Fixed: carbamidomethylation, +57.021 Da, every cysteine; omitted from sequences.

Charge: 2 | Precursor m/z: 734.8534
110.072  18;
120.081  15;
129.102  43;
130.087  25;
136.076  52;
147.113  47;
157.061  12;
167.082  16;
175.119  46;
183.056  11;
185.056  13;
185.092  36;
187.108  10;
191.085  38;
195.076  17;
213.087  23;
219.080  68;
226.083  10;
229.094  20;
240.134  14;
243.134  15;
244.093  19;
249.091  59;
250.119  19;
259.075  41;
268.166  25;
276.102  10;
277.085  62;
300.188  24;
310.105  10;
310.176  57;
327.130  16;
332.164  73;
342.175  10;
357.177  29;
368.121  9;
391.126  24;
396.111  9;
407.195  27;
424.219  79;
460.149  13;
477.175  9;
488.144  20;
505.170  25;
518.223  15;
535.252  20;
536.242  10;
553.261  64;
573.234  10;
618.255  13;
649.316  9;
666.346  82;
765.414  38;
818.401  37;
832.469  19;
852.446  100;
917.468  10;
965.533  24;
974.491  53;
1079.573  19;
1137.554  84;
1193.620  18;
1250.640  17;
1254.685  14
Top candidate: M[Oxidation]AIYGVAQEISDR, probability 0.90
Modified residues: oxidation on M1; Elemental formula: C62H101N17O22S; Precursor mass error: -7.2 ppm; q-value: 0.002; Precursor neutral mass: 1467.692 Da
Identified fragments:
110.072  18 "?";
120.081  15 "?";
129.102  43 "?";
130.087  25 "?";
136.076  52 "imm Y";
147.113  47 "?";
157.061  12 "?";
167.082  16 "?";
175.119  46 "y1";
183.056  11 "?";
185.056  13 "?";
185.092  36 "?";
187.108  10 "?";
191.085  38 "a2";
195.076  17 "?";
213.087  23 "?";
219.080  68 "b2";
226.083  10 "?";
229.094  20 "?";
240.134  14 "?";
243.134  15 "?";
244.093  19 "?";
249.091  59 "?";
250.119  19 "?";
259.075  41 "?";
268.166  25 "b3-CH4SO";
276.102  10 "?";
277.085  62 "?";
300.188  24 "?";
310.105  10 "?";
310.176  57 "?";
327.130  16 "?";
332.164  73 "b3";
342.175  10 "?";
357.177  29 "?";
368.121  9 "?";
391.126  24 "?";
396.111  9 "?";
407.195  27 "?";
424.219  79 "?";
460.149  13 "?";
477.175  9 "?";
488.144  20 "?";
505.170  25 "?";
518.223  15 "?";
535.252  20 "?";
536.242  10 "?";
553.261  64 "?";
573.234  10 "?";
618.255  13 "?";
649.316  9 "?";
666.346  82 "?";
765.414  38 "?";
818.401  37 "y7";
832.469  19 "?";
852.446  100 "?";
917.468  10 "y8";
965.533  24 "?";
974.491  53 "y9";
1079.573  19 "?";
1137.554  84 "y10";
1193.620  18 "?";
1250.640  17 "y11";
1254.685  14 "?"

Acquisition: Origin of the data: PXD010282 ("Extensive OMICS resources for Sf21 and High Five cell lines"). The study's record names Spodoptera frugiperda and Trichoplusia ni. The sample: strain: Sf21; material: cells; extract: tryptic peptides, high pH reversed-phase prefractionated; method: MaxQuant Andromeda peak list, HCD FTMS. Protein cleavage by trypsin. Peaks come from MaxQuant's processed lists, in which most multiply charged fragments are given as 1+.